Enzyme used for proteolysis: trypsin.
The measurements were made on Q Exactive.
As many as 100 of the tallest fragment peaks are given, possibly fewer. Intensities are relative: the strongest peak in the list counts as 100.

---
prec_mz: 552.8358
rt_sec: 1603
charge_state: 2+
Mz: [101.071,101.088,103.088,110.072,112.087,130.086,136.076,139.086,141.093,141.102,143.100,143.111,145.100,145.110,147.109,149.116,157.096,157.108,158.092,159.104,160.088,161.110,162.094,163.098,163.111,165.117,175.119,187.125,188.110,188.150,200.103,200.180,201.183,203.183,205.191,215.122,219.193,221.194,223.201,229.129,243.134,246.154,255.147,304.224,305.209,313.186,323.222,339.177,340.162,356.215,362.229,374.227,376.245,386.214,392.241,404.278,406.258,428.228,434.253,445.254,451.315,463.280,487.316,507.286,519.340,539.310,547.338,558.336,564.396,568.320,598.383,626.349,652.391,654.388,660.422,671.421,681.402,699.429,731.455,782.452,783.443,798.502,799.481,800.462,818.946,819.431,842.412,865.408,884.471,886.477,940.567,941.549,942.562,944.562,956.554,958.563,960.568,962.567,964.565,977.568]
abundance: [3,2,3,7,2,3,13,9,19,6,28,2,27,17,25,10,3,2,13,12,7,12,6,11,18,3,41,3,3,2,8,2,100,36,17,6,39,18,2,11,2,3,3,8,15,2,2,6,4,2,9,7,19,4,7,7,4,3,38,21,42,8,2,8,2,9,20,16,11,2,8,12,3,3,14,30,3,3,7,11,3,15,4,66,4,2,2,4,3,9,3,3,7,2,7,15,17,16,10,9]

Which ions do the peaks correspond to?
175.12 is y1; 246.15 is y2; 445.25 is y4; 558.34 is y5; 671.42 is y6; 434.25 is b1; 547.34 is b2; 660.42 is b3; 731.46 is b4; 157.11 is y1-H2O; 158.09 is y1-NH3; 229.13 is y2-NH3; 428.23 is y4-NH3; 654.39 is y6-NH3; 406.26 is a1; 519.34 is a2; 101.07 is imm Q; 112.09 is imm R-NH3

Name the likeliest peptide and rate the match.
1) [iTRAQ8plex]-ELIAQAR - 95%